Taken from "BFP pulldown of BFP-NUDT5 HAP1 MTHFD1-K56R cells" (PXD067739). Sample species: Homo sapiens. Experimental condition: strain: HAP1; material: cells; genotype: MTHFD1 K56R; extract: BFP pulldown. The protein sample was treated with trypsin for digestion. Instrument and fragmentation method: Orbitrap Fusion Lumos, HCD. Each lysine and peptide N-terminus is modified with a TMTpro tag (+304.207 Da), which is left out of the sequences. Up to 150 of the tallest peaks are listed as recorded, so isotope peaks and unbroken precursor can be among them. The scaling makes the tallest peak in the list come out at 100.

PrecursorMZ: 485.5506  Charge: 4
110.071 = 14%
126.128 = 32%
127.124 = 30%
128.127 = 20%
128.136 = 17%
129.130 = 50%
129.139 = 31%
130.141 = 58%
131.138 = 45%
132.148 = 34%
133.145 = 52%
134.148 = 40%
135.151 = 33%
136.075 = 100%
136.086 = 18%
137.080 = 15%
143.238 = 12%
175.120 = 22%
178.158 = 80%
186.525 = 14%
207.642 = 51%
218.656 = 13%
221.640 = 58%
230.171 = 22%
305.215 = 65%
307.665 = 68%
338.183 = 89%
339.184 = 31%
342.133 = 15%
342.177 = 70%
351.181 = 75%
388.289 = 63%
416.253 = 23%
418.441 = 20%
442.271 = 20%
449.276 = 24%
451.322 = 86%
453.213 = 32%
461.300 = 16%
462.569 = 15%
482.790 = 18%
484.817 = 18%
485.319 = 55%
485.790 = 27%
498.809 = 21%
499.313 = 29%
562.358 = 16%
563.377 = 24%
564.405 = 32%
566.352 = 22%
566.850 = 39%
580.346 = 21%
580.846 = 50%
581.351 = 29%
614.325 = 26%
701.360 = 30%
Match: HGDSLKEIK
Conf.: almost certain, 99%
Modified residues: only the fixed ones
Chemical formula: C68[13C]21H150N16[15N]6O24
Calculated monoisotopic mass: 1938.1720 Da
Precursor error: +0.7 ppm
Matched intensity: 51%
Cleavages seen: 7 of 8
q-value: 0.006
Fragment ions:
  451.322 y1
  564.405 y2
  563.377 y4++
  442.271 b1
  221.640 b1++
  614.325 b3
  307.665 b3++
  701.360 b4
  351.181 b4++
  416.253 b6+++
  342.177 b4-H2O++
  110.071 Imm-H
  305.215 cleaved tag
  126.128 reporter ion
  127.124 reporter ion
  128.127 reporter ion
  128.136 reporter ion
  129.130 reporter ion
  129.139 reporter ion
  130.141 reporter ion
  131.138 reporter ion
  132.148 reporter ion
  133.145 reporter ion
  134.148 reporter ion
  135.151 reporter ion